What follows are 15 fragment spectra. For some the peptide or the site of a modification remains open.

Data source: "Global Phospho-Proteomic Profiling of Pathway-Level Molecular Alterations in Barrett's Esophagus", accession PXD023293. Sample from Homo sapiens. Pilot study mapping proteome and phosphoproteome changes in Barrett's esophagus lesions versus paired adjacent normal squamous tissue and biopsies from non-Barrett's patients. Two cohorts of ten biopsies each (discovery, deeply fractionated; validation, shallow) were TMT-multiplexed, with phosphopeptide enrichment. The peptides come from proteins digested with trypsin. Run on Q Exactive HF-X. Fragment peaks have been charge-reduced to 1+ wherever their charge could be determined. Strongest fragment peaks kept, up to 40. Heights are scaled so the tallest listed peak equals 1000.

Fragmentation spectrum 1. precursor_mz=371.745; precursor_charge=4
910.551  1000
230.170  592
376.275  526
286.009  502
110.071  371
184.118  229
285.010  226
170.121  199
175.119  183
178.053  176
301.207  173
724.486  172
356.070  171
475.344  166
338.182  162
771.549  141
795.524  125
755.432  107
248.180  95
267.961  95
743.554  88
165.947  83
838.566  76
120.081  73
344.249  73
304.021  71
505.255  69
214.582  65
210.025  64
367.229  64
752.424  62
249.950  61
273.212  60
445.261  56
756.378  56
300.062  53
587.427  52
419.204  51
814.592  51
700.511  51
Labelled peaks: 376.275 [y1], 475.344 [y2], 367.229 [b1], 184.118 [b1++], 724.486 [b2], 795.524 [b3], 910.551 [b4], 110.071 [immonium H], 230.170 [whole tag]
First choice: (+229.16)-HK(+229.16)ADVVK(+229.16)
Posterior probability: 99%
Close rivals: none in contention
Modifications: a TMT 6/10/11-plex tag on the N-terminus, a TMT 6/10/11-plex tag on K2 and a TMT 6/10/11-plex tag on K7; Protein's organism: Homo sapiens

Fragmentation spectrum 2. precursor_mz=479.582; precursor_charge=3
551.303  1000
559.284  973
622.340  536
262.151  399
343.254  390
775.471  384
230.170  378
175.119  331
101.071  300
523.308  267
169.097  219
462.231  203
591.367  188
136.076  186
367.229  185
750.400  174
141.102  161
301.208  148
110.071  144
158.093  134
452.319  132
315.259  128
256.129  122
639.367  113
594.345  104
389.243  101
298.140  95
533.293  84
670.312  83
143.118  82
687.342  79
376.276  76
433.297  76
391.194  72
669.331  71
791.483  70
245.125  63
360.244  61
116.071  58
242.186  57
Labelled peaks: 175.119 [y1], 262.151 [y2], 391.194 [y3], 462.231 [y4], 559.284 [y5], 687.342 [y6], 301.208 [b1], 551.303 [b3], 622.340 [b4], 750.400 [b5], 158.093 [y1-NH3], 245.125 [y2-NH3], 669.331 [y6-H2O], 670.312 [y6-NH3], 533.293 [b3-H2O], 360.244 [a2], 523.308 [a3], 594.345 [a4], 141.102 [int. PA-CO], 169.097 [int. PA], 298.140 [int. PAE], 101.071 [immonium Q], 136.076 [immonium Y], 230.170 [whole tag]
First choice: (+229.16)-ASYAQQPAESR
Posterior probability: 99%
Close rivals: none in contention
Modifications: a TMT 6/10/11-plex tag on the N-terminus; Protein's organism: Homo sapiens

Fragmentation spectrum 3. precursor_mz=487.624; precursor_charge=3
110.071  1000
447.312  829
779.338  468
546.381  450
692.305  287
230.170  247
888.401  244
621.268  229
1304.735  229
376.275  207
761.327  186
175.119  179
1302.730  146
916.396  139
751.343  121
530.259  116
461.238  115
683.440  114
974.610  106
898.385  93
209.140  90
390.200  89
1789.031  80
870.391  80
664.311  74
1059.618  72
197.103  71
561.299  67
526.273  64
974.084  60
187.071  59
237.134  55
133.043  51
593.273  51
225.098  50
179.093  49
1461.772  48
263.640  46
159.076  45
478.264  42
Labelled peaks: 175.119 [y1], 1059.618 [b5], 230.170 [whole tag]
First choice: (+229.16)-DK(+229.16)QTQLNR
Posterior probability: 90%
Close rivals: none in contention
Modifications: a TMT 6/10/11-plex tag on the N-terminus and a TMT 6/10/11-plex tag on K2; Protein's organism: Homo sapiens

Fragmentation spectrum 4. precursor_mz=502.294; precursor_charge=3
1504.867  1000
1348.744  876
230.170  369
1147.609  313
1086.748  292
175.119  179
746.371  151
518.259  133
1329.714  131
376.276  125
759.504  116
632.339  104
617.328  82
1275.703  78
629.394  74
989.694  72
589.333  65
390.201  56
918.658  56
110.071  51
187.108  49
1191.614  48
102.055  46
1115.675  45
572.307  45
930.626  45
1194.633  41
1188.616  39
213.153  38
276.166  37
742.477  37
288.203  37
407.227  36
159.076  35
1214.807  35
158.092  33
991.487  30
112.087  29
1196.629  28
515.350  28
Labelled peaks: 376.276 [y1], 759.504 [y4], 1115.675 [y7], 390.201 [b1], 518.259 [b2], 617.328 [b3], 746.371 [b4], 515.350 [y2-NH3], 629.394 [y3-NH3], 742.477 [y4-NH3], 589.333 [a3], 1504.867 [p], 102.055 [immonium E], 112.087 [immonium R-NH3], 230.170 [whole tag]
First choice: (+229.16)-C(+57.02)QVELNRK(+229.16)
Posterior probability: 99%
Close rivals: none in contention
Modifications: a TMT 6/10/11-plex tag on the N-terminus, carbamidomethylation on C1 and a TMT 6/10/11-plex tag on K8; Protein's organism: Homo sapiens

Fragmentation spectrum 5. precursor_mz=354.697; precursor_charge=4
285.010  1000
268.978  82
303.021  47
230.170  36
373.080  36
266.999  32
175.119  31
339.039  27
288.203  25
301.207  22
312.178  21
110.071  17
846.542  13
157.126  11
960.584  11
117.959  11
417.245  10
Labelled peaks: 175.119 [y1], 312.178 [y2], 301.207 [b1], 110.071 [immonium H], 230.170 [whole tag]
First choice: (+229.16)-AESK(+229.16)DDHR
Posterior probability: 90%
Close rivals: none in contention
Modifications: a TMT 6/10/11-plex tag on the N-terminus and a TMT 6/10/11-plex tag on K4; Protein's organism: Homo sapiens

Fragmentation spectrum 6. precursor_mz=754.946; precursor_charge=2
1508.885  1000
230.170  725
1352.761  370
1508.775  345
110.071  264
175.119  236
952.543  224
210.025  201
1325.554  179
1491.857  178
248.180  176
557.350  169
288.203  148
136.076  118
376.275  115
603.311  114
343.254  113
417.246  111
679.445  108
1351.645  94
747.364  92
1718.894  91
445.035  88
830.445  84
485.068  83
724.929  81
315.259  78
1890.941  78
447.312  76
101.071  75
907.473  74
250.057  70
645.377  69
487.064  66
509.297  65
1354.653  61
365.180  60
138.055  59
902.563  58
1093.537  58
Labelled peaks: 175.119 [y1], 679.445 [y3], 952.543 [y6], 343.254 [b1], 557.350 [b3], 830.445 [b6], 417.246 [y5-H2O++], 315.259 [a1], 1508.885 [p], 230.170 [whole tag]
First choice: (+229.16)-LVDTGDK(+229.16)FR
Posterior probability: 95%
Close rivals: none in contention
Modifications: a TMT 6/10/11-plex tag on the N-terminus and a TMT 6/10/11-plex tag on K7; Protein's organism: Homo sapiens

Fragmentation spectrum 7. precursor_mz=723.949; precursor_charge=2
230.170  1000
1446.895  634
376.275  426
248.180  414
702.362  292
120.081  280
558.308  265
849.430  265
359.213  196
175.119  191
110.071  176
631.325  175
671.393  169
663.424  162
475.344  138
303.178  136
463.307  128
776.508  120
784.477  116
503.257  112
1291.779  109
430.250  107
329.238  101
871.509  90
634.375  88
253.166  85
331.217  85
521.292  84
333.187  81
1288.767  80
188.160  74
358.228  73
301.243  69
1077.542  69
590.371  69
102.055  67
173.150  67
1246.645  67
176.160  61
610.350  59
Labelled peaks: 376.275 [y1], 463.307 [y2], 663.424 [y4], 776.508 [y5], 359.213 [b1], 430.250 [b2], 558.308 [b3], 671.393 [b4], 784.477 [b5], 871.509 [b6], 331.217 [a1], 1446.895 [p], 102.055 [immonium E], 230.170 [whole tag]
First choice: (+229.16)-EAQLLSLSK(+229.16)
Posterior probability: 99%
Close rivals: none in contention
Modifications: a TMT 6/10/11-plex tag on the N-terminus and a TMT 6/10/11-plex tag on K9; Protein's organism: Homo sapiens

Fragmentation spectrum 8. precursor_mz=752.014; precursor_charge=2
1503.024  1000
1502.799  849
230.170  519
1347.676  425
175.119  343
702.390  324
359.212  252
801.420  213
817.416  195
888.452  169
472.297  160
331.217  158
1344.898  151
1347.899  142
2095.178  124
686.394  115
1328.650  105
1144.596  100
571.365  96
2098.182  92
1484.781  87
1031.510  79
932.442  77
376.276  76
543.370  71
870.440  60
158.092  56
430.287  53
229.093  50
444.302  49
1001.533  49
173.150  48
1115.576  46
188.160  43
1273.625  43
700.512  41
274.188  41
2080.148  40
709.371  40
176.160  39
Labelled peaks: 376.276 [y1], 700.512 [b2], 1503.024 [p], 230.170 [whole tag]
First choice: (+229.16)-LK(+229.16)VLTNK(+229.16)
Posterior probability: 90%
Close rivals: none in contention
Modifications: a TMT 6/10/11-plex tag on the N-terminus, a TMT 6/10/11-plex tag on K2 and a TMT 6/10/11-plex tag on K7; Protein's organism: Homo sapiens

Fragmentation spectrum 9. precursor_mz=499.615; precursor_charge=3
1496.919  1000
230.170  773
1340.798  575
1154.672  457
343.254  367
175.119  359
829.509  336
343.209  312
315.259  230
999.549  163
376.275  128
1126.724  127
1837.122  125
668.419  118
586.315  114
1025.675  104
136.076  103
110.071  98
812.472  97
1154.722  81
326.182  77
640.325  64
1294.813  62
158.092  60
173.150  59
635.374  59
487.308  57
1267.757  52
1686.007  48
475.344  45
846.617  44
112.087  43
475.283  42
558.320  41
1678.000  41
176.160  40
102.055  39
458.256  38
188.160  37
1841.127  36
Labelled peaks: 376.275 [y1], 475.344 [y2], 635.374 [y3], 458.256 [b3], 586.315 [b4], 558.320 [a4], 136.076 [immonium Y], 230.170 [whole tag]
First choice: (+229.16)-GGNQLYC(+57.02)VK(+229.16)
Posterior probability: 90%
Close rivals: none in contention
Modifications: a TMT 6/10/11-plex tag on the N-terminus, carbamidomethylation on C7 and a TMT 6/10/11-plex tag on K9; Protein's organism: Homo sapiens

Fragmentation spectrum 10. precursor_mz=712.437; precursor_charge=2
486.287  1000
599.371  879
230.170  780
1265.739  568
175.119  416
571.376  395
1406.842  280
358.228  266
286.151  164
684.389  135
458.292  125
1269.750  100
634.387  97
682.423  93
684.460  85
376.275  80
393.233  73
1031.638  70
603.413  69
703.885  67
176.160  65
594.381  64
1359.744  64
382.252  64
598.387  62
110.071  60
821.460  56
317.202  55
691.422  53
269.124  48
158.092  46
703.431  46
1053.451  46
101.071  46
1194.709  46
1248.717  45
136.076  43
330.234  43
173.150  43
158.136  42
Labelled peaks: 175.119 [y1], 603.413 [y3], 1031.638 [y7], 393.233 [b1], 821.460 [b5], 158.092 [y1-NH3], 703.431 [p-H2O++], 136.076 [immonium Y], 230.170 [whole tag]
First choice: (+229.16)-YSLVEAK(+229.16)R
Posterior probability: 90%
Close rivals: none in contention
Modifications: a TMT 6/10/11-plex tag on the N-terminus and a TMT 6/10/11-plex tag on K7; Protein's organism: Homo sapiens

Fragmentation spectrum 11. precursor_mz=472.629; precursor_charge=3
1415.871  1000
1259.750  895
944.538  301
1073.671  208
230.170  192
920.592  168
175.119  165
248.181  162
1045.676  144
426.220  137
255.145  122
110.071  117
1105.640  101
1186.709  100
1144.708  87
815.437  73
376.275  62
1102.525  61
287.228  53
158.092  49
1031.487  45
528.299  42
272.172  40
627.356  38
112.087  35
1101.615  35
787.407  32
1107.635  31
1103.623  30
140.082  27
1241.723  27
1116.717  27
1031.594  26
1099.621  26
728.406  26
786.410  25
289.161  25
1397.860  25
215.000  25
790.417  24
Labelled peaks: no assignments
First choice: no peptide assigned

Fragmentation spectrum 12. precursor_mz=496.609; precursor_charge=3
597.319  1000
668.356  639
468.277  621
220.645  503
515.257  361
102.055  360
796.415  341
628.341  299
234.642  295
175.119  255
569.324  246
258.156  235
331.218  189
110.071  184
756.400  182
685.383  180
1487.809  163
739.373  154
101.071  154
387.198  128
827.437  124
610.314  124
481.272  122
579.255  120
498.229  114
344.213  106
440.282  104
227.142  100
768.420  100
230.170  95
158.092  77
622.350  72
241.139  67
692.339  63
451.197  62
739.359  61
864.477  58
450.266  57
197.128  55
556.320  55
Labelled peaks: 175.119 [y1], 331.218 [y2], 468.277 [y3], 234.642 [y3++], 569.324 [y4], 158.092 [y1-NH3], 450.266 [y3-H2O], 1487.809 [p], 110.071 [immonium H], 230.170 [whole tag]
First choice: (+229.16)-SSSLSDLTHRR
Posterior probability: 55%
Close rivals: none of these (prob. 45%)

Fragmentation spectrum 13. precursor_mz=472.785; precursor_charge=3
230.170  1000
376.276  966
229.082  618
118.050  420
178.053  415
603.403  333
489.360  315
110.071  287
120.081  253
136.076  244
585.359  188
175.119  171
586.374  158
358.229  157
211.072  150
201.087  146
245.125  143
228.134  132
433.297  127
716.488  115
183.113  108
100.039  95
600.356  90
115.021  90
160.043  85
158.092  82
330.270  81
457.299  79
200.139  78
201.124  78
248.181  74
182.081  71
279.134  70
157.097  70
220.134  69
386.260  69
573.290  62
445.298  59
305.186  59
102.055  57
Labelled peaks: no assignments
First choice: none found

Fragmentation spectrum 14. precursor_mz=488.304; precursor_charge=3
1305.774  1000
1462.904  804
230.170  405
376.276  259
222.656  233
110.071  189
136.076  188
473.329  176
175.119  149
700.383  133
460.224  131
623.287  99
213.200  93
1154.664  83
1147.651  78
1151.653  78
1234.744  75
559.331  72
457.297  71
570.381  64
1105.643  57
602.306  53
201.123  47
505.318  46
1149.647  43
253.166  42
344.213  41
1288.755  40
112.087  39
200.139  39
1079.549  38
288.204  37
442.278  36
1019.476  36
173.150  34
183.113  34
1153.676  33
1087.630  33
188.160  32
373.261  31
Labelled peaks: no assignments
First choice: no peptide assigned

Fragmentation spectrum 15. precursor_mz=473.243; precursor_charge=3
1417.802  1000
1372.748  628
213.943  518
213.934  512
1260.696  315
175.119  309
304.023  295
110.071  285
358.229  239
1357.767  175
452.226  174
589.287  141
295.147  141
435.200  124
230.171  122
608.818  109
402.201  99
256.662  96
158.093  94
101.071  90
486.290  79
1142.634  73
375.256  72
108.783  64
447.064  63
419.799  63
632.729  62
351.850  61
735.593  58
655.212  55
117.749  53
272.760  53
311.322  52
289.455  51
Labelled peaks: 175.119 [y1], 452.226 [y3], 589.287 [y4], 295.147 [y4++], 358.229 [b1], 486.290 [b2], 158.093 [y1-NH3], 435.200 [y3-NH3], 101.071 [immonium Q], 110.071 [immonium H], 230.171 [whole tag]
First choice: (+229.16)-QQTNQHNYR
Posterior probability: 90%
Close rivals: none in contention
Modifications: a TMT 6/10/11-plex tag on the N-terminus; Protein's organism: Homo sapiens